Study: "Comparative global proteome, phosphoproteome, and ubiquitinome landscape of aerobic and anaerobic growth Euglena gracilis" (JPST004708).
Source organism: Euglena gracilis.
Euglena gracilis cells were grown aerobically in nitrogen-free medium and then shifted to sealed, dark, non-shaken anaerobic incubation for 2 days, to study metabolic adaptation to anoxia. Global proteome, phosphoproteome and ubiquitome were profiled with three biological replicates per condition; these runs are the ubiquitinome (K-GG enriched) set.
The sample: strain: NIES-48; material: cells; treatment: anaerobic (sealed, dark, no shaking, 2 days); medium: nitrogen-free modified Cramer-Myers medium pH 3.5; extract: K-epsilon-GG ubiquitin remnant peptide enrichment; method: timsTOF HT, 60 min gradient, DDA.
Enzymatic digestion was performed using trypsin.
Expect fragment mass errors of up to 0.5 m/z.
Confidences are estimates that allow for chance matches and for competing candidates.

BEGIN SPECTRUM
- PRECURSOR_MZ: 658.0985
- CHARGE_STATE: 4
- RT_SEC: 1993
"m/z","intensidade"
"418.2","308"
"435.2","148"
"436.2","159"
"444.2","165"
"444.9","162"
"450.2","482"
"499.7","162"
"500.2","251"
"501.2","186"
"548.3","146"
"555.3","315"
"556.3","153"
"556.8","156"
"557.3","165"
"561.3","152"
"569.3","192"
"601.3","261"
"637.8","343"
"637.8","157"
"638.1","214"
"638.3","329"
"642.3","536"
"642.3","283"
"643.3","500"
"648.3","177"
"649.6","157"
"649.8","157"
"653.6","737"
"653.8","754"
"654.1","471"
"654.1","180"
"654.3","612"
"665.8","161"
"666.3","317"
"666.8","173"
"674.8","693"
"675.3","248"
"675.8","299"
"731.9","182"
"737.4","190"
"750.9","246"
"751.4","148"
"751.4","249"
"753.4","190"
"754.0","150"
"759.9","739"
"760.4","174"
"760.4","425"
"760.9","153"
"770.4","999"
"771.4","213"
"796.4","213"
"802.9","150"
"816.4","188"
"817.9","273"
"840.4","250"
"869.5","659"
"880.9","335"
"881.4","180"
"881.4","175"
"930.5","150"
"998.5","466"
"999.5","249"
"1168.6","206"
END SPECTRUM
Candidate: EIKNGRLAM(ox)TAM(ox)LGLEVQSHITGK (confidence 0.50); EIKNGRLAM(ox)TAM(ox)LGLEVQSHLTGK (confidence 0.50)
Mass alone cannot separate the I and L versions.
What each peak is for the leading candidate: 418.2: y4 | 435.2: y8++ | 450.2: b12+++ | 499.7: y9++ | 555.3: y5 | 556.3: y5 isotope | 642.3: y6 | 653.8: precursor-H2O++++ | 665.8: b12-H2O++ | 674.8: b12++ | 731.9: b13++ | 750.9: y14++ or b14-H2O++ | 753.4: y7-NH3 | 759.9: b14++ | 770.4: y7 | 771.4: y7 isotope | 816.4: b15++ | 869.5: y8 | 880.9: b16++ | 930.5: b17++ | 998.5: y9 | 999.5: y9 isotope | 1168.6: y11